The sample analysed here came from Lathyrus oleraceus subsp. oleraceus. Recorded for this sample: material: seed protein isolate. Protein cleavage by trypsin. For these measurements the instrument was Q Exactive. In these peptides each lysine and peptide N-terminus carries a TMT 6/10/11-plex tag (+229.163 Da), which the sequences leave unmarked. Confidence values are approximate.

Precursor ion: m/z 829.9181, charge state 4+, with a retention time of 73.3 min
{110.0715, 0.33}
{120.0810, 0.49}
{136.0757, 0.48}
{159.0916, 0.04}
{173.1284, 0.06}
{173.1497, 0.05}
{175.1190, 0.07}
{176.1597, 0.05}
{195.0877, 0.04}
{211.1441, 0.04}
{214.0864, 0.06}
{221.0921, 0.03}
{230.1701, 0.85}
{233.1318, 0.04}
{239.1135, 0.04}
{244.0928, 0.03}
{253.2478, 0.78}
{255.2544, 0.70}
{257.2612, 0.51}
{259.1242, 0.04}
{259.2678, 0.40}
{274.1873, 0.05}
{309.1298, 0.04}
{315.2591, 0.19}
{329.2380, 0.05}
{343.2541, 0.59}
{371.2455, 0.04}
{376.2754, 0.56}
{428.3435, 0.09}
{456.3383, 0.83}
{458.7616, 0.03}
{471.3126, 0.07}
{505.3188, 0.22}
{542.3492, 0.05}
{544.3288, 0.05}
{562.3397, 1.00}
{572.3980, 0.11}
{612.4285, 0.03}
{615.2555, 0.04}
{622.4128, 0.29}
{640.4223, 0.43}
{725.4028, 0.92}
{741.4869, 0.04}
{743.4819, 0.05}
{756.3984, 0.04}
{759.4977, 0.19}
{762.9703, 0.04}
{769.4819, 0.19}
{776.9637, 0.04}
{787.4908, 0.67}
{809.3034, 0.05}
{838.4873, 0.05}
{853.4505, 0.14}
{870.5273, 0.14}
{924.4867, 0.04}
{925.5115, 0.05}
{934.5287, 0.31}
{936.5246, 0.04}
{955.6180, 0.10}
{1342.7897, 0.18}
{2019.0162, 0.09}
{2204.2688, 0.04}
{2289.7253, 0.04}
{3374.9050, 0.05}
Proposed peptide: IIPSFM[Oxidation]IQGGDFTHGNGMGGESIYGEK
Probability: 0.90
Modifications: oxidation on M6; Calculated monoisotopic mass: 3315.6310 Da; Intensity explained: 68%; Bonds covered: 11 of 26; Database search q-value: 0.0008
Peak assignments: H immonium = 110.0715, F immonium = 120.0810, Y immonium = 136.0757, internal HG = 195.0877, internal IP = 211.1441, internal YG = 221.0921, cleaved tag = 230.1701, internal TH = 239.1135, internal GGE = 244.0928, internal HGN = 309.1298, a1 = 315.2591, b1 = 343.2541, y1 = 376.2754, a2 = 428.3435, b2 = 456.3383, y2 = 505.3188, y3-H2O = 544.3288, y3 = 562.3397, a4 = 612.4285, b4-H2O = 622.4128, b4 = 640.4223, y4 = 725.4028, a5 = 759.4977, b5-H2O = 769.4819, b5 = 787.4908, y5 = 838.4873, b6-CH4SO = 870.5273, y6 = 925.5115, b6 = 934.5287